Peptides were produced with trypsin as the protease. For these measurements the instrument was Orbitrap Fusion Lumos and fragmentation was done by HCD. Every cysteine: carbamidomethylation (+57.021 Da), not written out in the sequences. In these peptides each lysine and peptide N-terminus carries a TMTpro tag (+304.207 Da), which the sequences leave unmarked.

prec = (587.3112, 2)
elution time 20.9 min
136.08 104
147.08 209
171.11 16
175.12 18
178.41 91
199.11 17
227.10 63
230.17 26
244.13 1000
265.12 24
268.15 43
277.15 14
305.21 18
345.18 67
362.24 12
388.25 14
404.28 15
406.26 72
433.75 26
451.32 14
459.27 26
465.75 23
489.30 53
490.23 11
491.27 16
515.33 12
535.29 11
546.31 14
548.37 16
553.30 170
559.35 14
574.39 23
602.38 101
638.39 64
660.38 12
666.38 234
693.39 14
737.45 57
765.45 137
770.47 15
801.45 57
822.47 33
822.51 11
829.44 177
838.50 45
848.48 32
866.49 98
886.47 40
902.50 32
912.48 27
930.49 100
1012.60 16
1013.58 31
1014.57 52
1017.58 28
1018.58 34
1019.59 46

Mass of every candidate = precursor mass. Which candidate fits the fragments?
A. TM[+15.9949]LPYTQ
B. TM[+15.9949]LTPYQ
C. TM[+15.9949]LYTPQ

Best fit: C
Matched b and y ions per candidate: 4 for A, 4 for B and 8 for C.

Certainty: very high
Fragment annotation: 244.13 y2+, 666.38 b3+, 147.08 y1+, 829.44 b4+, 553.30 b2+, 765.45 b4-CH4SO+, 136.08 Y immonium, 602.38 b3-CH4SO+, 930.49 b5+, 866.49 b5-CH4SO+, 406.26 b1+, 345.18 y3+, 638.39 a3+, 227.10 y2-NH3+, 801.45 a4+, 489.30 b2-CH4SO+, 902.50 a5+, 912.48 b5-H2O+, 265.12 internal YT, 305.21 whole tag, 199.11 internal TP, 171.11 internal TP-CO, 277.15 internal LY, 490.23 y4-H2O+, 535.29 b2-H2O+